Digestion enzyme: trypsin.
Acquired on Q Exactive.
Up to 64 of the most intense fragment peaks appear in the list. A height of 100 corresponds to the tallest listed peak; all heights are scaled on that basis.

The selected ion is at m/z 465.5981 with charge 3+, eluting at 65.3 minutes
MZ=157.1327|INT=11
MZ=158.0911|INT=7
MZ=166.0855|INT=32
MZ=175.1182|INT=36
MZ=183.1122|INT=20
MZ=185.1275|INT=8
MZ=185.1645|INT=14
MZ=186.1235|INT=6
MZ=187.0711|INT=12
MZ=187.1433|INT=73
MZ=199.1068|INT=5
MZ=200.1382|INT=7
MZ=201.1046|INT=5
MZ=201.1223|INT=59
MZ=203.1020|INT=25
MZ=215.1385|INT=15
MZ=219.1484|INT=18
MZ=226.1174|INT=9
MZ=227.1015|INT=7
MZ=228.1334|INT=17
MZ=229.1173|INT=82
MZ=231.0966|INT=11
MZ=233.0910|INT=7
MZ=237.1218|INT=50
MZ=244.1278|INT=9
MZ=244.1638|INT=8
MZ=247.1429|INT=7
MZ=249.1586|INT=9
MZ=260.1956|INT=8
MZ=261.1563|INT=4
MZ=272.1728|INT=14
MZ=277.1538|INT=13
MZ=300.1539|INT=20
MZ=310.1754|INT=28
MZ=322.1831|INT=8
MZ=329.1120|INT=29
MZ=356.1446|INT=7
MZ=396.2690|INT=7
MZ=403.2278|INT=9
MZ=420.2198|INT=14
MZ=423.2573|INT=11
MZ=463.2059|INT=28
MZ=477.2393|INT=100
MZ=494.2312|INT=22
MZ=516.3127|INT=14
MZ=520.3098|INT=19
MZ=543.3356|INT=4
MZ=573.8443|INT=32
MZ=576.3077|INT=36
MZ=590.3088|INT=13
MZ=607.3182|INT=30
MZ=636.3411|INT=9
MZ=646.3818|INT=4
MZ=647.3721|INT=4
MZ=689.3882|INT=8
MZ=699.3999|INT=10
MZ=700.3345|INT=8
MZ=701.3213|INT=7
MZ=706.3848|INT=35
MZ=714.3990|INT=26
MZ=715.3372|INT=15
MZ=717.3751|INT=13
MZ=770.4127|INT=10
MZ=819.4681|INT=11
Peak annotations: {"175.1182": "y1 +R", "420.2198": "y4 +GST", "477.2393": "y5 +G", "576.3077": "y6 +V", "689.3882": "y7 +L", "228.1334": "b2 +QV", "494.2312": "b4 +HE", "607.3182": "b5 +I", "706.3848": "b6 +V", "819.4681": "b7 +L", "158.0911": "y1-NH3", "200.1382": "a2"}
ID: QVHEIVLVGGSTR, 95%
Modifications: none | Calculated mass: 1393.7678 Da | Precursor mass error: +3.4 ppm | Share of listed intensity explained: 27% | Observed mass: 1393.772 Da